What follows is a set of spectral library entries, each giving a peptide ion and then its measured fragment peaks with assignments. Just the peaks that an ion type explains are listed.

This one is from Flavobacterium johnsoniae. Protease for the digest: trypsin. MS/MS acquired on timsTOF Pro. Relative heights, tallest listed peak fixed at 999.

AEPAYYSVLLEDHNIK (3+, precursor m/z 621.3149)
332.160 93 int(PAY)
369.679 28 y(6)-NH3++
374.236 24 y(3)
511.300 52 y(4)
582.255 28 int(PAYYS)
584.316 30 y(10)++
609.309 39 y(5)-NH3
626.320 41 y(5)
747.369 36 y(12)++
755.363 104 y(6)
782.899 30 y(13)++
868.447 245 y(7)
895.962 29 y(15)++
981.545 100 y(8)
1063.568 24 y(9)-NH3
1330.697 136 y(11)
1661.854 999 y(14)
Chance of being right: 0.99

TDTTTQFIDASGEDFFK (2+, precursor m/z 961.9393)
290.129 265 a(3)
419.174 113 b(4)
502.217 85 b(5)-H2O
556.278 98 y(4)
631.259 113 b(6)-NH3
648.281 149 b(6)
693.327 129 y(12)-H2O++
742.351 221 y(6)
777.326 136 b(7)-H2O
794.367 180 y(14)-H2O++
795.345 118 b(7)
829.372 255 y(7)
890.430 131 b(8)-H2O
908.443 67 b(8)
1006.425 80 b(9)-NH3
1015.439 999 y(9)
1076.471 93 b(10)-H2O
1128.511 260 y(10)
1163.532 214 b(11)-H2O
1181.546 113 b(11)
1275.594 175 y(11)
1403.651 263 y(12)
Chance of being right: 0.99

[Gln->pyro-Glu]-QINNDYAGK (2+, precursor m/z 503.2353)
204.132 43 y(2)
275.170 571 y(3)
438.231 50 y(4)
553.261 148 y(5)
714.285 48 b(6)-NH3
781.353 999 y(7)
784.322 36 b(7)-H2O
802.336 54 b(7)
Chance of being right: 0.95